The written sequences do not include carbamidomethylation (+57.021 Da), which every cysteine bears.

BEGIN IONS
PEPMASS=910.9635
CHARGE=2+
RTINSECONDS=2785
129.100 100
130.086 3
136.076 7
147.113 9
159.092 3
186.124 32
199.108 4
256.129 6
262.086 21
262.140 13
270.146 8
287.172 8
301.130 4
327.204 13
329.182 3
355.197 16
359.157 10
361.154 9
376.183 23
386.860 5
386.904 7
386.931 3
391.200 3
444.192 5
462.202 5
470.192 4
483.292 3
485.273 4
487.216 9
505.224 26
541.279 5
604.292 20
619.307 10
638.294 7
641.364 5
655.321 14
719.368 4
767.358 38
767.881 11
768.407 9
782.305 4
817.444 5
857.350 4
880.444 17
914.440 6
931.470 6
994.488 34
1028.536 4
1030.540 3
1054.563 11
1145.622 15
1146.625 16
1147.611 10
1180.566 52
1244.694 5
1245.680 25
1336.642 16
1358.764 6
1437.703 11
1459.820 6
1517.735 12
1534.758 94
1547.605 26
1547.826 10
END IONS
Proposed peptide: TGKPTGVWNIYVENDK
Certainty: 0.99
Close rivals: none found
Elemental formula: C82H125N21O26; Theoretical neutral mass: 1819.9105 Da; Precursor mass error: +1.1 ppm; Share of listed intensity explained: 59%; Bonds covered: 12 of 15; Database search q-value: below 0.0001; Neutral mass: 1819.912 Da; Order taken from the database: T1-K3, G6-V7
Annotation: 1534.76 [y13]; 1180.57 [y9]; 767.36 [y6]; 994.49 [y8]; 186.12 [internal GK]; 505.22 [y4]; 376.18 [y3]; 604.29 [y5]; 880.44 [y7]; 355.20 [internal PTGV]; 655.32 [internal PTGVWN]; 327.20 [internal KPT]; 262.14 [y2]; 1517.74 [y13-NH3]; 1054.56 [b10]; 1437.70 [y12]; 767.88 [y13^2]; 359.16 [y3-NH3]; 147.11 [y1]; 487.22 [y4-H2O]; 270.15 [b3-NH3]; 287.17 [b3]; 136.08 [imm. Y]; 256.13 [internal PTG]; 541.28 [internal PTGVW]; 641.36 [b7]; 485.27 [b5]; 301.13 [internal WN]; 199.11 [internal PT]; 159.09 [imm. W]; 391.20 [internal NIY]; 130.09 [y1-NH3]

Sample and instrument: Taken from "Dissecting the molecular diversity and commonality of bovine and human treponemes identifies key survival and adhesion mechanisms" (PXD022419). The peptides result from digestion with trypsin. Spectra from Q Exactive.